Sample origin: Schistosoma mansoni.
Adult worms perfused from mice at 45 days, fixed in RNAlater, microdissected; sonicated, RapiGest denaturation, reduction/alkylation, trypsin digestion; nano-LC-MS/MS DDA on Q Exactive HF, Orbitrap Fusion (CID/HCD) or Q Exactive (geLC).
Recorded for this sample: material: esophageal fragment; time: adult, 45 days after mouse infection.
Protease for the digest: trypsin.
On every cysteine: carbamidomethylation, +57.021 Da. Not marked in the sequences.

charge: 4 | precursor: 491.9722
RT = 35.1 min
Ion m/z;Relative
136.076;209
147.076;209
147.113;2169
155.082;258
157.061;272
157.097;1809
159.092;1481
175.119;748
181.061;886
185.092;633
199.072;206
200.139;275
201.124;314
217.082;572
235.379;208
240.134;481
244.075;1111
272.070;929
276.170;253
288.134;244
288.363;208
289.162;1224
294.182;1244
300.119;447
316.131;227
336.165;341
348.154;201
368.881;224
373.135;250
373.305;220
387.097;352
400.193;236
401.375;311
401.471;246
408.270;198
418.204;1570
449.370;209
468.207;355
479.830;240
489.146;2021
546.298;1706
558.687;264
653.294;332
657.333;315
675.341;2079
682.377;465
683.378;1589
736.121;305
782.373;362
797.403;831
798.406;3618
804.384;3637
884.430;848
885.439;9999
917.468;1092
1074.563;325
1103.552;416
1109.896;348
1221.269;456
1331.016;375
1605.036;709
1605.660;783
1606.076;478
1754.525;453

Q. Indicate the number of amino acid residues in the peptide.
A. Its length is 15 residues.

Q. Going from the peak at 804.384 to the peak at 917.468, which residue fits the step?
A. The spacing of 113.084 matches leucine or isoleucine (L/I), whose residue mass is 113.084.

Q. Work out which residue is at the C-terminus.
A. Arginine, i.e. R.

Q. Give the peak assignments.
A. 175.12 y1 +R | 289.16 y2 +N | 418.20 y3 +E | 546.30 y4 +K | 675.34 y5 +E | 804.38 y6 +E | 917.47 y7 +I | 1103.55 y8 +W | 400.19 y3-H2O | 657.33 y5-H2O | 272.07 b2-H2O | 387.10 b3-H2O | 159.09 imm(W)

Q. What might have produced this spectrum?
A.
1. ECDEAKEWIEEKENR 0.99

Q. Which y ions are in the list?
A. y1, y2, y3, y4, y5, y6, y7 and y8.

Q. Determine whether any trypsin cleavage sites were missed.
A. Yes; the enzyme missed 2, after K6 and K12.